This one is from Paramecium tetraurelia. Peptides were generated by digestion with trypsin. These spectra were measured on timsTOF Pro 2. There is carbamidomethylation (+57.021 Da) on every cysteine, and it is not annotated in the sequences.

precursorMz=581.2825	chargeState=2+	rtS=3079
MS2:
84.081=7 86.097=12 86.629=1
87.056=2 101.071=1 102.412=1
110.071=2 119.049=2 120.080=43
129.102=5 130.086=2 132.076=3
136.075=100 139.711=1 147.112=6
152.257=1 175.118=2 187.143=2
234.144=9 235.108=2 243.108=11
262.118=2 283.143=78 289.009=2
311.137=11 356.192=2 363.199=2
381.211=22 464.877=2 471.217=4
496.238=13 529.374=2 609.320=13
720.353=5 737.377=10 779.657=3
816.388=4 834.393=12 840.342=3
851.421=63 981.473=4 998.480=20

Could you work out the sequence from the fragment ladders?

The precursor ion (m/z 581.2825, charge 2+) has a neutral mass of 1160.550 Da.

Beginning at water plus a proton (19.018), read the y ions from the C-terminus:
y1 147.112: +128.094 = K
y2 234.144: +87.032 = S
y3 381.211: +147.067 = F
y4 496.238: +115.027 = D
y5 609.320: +113.082 = L/I
y6 737.377: +128.057 = Q
y7 851.421: +114.044 = N
y8 998.480: +147.059 = F
Gap between the last y ion and the whole peptide (MH+): 163.08 = Y

So the match is YFNQLDFSK, and its mass works out to 1160.550 Da. The steps do not tell L from I, so the letters chosen there are not shown by the ladders.

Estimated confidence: 99%
Peak identities:
ion	m/z
y1	147.112
y2	234.144
y3	381.211
y4	496.238
y5	609.320
y6	737.377
y7	851.421
y8	998.480
b2	311.137
y1-H2O	129.102
y1-NH3	130.086
y3-H2O	363.199
y6-NH3	720.353
y7-NH3	834.393
a2	283.143
internal FS	235.108
internal NQ	243.108
internal FN	262.118
internal NQL	356.192
internal NQLD	471.217
immonium K-NH3	84.081
immonium L/I	86.097
immonium N	87.056
immonium Q	101.071
immonium F	120.080
immonium Y	136.075